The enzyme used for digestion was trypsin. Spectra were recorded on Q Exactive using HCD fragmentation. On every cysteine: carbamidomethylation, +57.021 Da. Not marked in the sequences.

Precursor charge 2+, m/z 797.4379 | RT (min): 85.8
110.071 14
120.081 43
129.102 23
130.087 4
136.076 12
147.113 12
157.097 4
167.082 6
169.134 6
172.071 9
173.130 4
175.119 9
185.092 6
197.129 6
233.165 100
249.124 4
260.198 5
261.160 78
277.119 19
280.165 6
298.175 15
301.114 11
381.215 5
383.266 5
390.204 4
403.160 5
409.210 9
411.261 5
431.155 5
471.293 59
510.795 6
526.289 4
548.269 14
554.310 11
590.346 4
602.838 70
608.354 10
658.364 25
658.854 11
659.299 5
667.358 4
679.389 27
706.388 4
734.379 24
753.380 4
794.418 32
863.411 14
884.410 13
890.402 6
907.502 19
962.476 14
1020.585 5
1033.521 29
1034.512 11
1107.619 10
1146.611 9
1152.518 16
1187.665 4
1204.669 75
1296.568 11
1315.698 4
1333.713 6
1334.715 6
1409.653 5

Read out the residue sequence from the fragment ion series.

Precursor at m/z 797.4379 and 2+, hence neutral mass 1592.861 Da.

The y-ion series, read from the C-terminus, with a start of 19.018 (water plus a proton):
y1 147.113: +128.095 = K
y2 260.198: +113.085 = L/I
y4 471.293: +211.095 = a gap consistent with N + P
y5 608.354: +137.061 = H
y6 679.389: +71.035 = A
y7 794.418: +115.029 = D
y8 907.502: +113.084 = L/I
y9 1020.585: +113.083 = L/I
y10 1107.619: +87.034 = S
y11 1204.669: +97.050 = P
y12 1333.713: +129.044 = E
Mass difference, last y ion to MH+: 260.16 = a gap consistent with F + L/I

Series: b; read from: N-terminus; start: a proton (1.007):
b2 261.160: +260.153 = a gap consistent with F + L/I
b3 390.204: +129.044 = E

The steps fix <gap 260.153>EPSLLDAH<gap 211.095>LK, where a mass stands for residues that they leave open. Mass does not tell L from I, so L stands for either.

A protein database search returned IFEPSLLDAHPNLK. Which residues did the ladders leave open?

IF weighs 260.152, for the gap of 260.153.
PN weighs 211.096, for the gap of 211.095.
Peptide mass: 1592.856 Da (calculated).

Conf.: 0.99
Fragment assignments:
mz,ion
110.071,imm H
120.081,imm F
129.102,y1-H2O
130.087,y1-NH3
147.113,y1
157.097,internal PS-CO
167.082,internal PS-H2O
185.092,internal PS
233.165,a2
249.124,internal FE-CO
260.198,y2
261.160,b2
277.119,internal FE
280.165,internal PSL-H2O
298.175,internal PSL
390.204,b3
411.261,internal PSLL
471.293,y4
510.795,y9(2+)
526.289,internal PSLLD
554.310,y10(2+)
602.838,y11(2+)
608.354,y5
667.358,y12(2+)
679.389,y6
794.418,y7
907.502,y8
1020.585,y9
1107.619,y10
1204.669,y11
1315.698,y12-H2O
1333.713,y12
1334.715,y12 iso1